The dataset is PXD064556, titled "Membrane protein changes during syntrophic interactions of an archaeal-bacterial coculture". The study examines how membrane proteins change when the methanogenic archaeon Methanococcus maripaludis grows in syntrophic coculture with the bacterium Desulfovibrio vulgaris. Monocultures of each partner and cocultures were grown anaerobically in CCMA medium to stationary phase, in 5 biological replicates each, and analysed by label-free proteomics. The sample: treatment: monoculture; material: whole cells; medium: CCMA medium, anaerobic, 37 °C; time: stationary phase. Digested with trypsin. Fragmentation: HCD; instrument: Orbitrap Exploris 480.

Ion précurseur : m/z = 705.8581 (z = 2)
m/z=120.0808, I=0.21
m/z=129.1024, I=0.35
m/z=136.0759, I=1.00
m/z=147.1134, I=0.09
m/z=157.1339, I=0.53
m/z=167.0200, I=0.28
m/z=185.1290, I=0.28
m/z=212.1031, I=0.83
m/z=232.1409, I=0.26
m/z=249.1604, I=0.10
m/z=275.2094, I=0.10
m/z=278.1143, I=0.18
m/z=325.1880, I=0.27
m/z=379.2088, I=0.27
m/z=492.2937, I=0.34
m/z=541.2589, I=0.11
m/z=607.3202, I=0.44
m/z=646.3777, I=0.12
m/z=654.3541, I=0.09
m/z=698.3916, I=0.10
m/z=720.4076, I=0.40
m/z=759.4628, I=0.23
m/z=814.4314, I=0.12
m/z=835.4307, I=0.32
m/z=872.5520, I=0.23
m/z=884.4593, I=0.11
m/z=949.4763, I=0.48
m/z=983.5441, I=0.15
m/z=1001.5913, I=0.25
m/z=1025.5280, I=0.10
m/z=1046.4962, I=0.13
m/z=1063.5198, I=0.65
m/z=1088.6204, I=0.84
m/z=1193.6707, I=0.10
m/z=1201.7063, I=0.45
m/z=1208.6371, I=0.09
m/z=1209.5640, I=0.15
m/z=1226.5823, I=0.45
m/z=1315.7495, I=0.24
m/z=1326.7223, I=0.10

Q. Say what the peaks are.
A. 120.0808 Imm-F, 136.0759 Imm-Y, 157.1339 a2, 185.1290 b2, 232.1409 y2, 278.1143 internal YN, 379.2088 y3, 492.2937 y4, 607.3202 y5, 720.4076 y6, 835.4307 y7, 949.4763 y8, 1046.4962 y9-NH3, 1063.5198 y9, 1209.5640 y10-NH3, 1226.5823 y10

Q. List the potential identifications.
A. ALYNNDLDLFGR - confident